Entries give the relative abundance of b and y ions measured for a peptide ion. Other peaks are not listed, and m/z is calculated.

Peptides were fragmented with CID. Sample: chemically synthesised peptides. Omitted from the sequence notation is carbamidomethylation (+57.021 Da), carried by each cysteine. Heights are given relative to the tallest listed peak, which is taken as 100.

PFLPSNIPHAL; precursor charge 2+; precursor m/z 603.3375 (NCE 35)
203.139 1 y2
245.128 41 b2
340.198 1 y3
358.213 36 b3
376.208 1 y7++
424.735 3 y8++
437.251 21 y4
455.265 1 b4
481.277 16 y9++
502.272 11 b9++
537.790 17 b10++
542.297 1 b5
550.335 4 y5
554.811 1 y10++
656.340 2 b6
664.378 1 y6
751.410 3 y7
769.424 12 b7
848.462 100 y8
866.477 1 b8
961.547 19 y9
1003.536 1 b9
1074.573 1 b10
1108.615 1 y10

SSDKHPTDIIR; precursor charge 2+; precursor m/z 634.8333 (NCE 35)
278.130 1 b5++
288.203 1 y2
290.098 1 b3
357.711 2 y6++
401.287 17 y3
418.193 7 b4
426.240 19 y7++
434.693 1 b8++
490.288 14 y8++
516.314 2 y4
547.777 3 b10++
547.801 3 y9++
555.252 6 b5
591.317 2 y10++
617.362 10 y5
652.305 1 b6
714.414 100 y6
753.353 1 b7
851.473 61 y7
868.380 11 b8
979.568 1 y8
981.464 2 b9
1094.548 4 b10
1094.595 4 y9
1181.627 1 y10

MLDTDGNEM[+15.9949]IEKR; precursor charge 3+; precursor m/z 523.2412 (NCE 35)
152.111 1 y2++
175.119 1 y1
216.632 1 y3++
245.132 11 b2
273.174 1 y4++
303.214 2 y2
346.692 1 y5++
360.159 3 b3
411.213 1 y6++
432.257 1 y3
461.206 2 b4
468.234 1 y7++
496.745 6 y8++
545.341 1 y4
554.259 5 y9++
576.233 1 b5
604.782 15 y10++
633.255 1 b6
662.296 100 y11++
692.376 1 y5
697.302 1 b12++
718.838 49 y12++
747.298 1 b7
821.419 1 y6
876.340 1 b8
992.483 1 y8
1023.376 1 b9
1265.502 1 b11

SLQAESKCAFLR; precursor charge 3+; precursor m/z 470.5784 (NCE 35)
175.119 1 y1
201.123 15 b2
218.139 1 y3++
253.658 1 y4++
288.203 2 y2
329.182 5 b3
333.673 3 y5++
372.698 3 b7++
397.721 1 y6++
400.219 3 b4
435.271 9 y3
441.237 8 y7++
452.713 6 b8++
488.232 5 b9++
505.758 6 y8++
506.309 10 y4
529.262 3 b5
541.277 67 y9++
561.766 1 b10++
605.306 100 y10++
616.294 1 b6
618.308 1 b11++
661.848 1 y11++
666.339 6 y5
744.389 1 b7
794.434 1 y6
881.466 1 y7
904.419 1 b8
975.456 1 b9
1010.509 1 y8
1122.525 1 b10

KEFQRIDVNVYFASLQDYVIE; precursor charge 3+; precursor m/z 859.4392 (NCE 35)
258.145 1 b2
261.145 3 y2
267.140 1 b4++
345.190 1 b5++
360.213 1 y3
401.732 1 b6++
405.213 1 b3
459.246 1 b7++
508.780 1 b8++
523.276 1 y4
533.272 1 b4
565.801 3 b9++
615.336 9 b10++
638.303 1 y5
689.373 2 b5
696.867 8 b11++
766.362 7 y6
770.401 15 b12++
802.457 5 b6
805.920 15 b13++
879.446 2 y7
905.978 4 b15++
917.484 1 b7
966.478 6 y8
970.007 4 b16++
1016.552 2 b8
1022.523 1 y17++
1027.521 13 b17++
1037.515 5 y9
1086.552 2 y18++
1109.052 15 b18++
1130.595 2 b9
1158.587 100 b19++
1184.583 4 y10
1215.129 34 b20++
1224.608 3 y20++
1229.664 1 b10
1347.647 3 y11
1392.727 1 b11
1446.715 1 y12
1560.758 1 y13
1659.826 1 y14